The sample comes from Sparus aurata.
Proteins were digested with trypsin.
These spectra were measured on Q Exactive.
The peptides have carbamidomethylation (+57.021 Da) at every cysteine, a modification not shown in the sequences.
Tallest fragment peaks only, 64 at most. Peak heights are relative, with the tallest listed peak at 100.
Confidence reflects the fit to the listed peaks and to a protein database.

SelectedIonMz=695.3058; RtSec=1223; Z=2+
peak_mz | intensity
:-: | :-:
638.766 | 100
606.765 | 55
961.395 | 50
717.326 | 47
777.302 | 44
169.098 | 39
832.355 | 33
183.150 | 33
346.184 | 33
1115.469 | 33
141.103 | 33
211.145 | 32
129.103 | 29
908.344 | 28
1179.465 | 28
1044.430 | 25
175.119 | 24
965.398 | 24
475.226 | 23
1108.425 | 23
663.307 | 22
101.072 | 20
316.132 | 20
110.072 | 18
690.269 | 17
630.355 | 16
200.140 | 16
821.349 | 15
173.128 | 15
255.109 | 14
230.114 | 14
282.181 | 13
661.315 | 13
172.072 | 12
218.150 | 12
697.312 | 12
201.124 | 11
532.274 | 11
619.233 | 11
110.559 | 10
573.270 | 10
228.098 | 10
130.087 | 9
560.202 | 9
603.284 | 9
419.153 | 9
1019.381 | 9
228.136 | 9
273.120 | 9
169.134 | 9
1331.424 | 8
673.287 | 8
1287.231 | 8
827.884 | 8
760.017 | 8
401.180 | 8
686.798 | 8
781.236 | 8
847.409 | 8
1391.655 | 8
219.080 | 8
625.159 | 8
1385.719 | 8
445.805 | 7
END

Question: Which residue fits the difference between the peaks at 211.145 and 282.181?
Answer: The interval measures 71.036 and matches alanine (A), residue mass 71.037.

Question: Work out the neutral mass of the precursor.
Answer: It is 1388.597 Da, since (m/z − 1.00728) × 2 gives that value.

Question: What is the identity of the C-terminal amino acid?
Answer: It is arginine (R).

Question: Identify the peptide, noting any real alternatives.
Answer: LPAM[+15.9949]EDNQEGNR (confidence 99%)

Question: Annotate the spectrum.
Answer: immonium Q 101.072 | y1 175.119 | a2 183.150 | b2 211.145 | b3 282.181 | internal PAM[+15.9949] 316.132 | y3 346.184 | y4 475.226 | internal PAM[+15.9949]ED 560.202 | y5 603.284 | y11-64^2 606.765 | y11^2 638.766 | parent-64^2 663.307 | b6 673.287 | parent-17^2 686.798 | y6 717.326 | y7 832.355 | y8 961.395 | b9 1044.430 | y9 1108.425 | y10-64 1115.469 | y10 1179.465

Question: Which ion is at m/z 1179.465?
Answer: The signal at m/z 1179.465 corresponds to y10, namely the last 10 residues (AMEDNQEGNR), charge 1+.

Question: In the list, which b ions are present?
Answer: b2, b3, b6 and b9.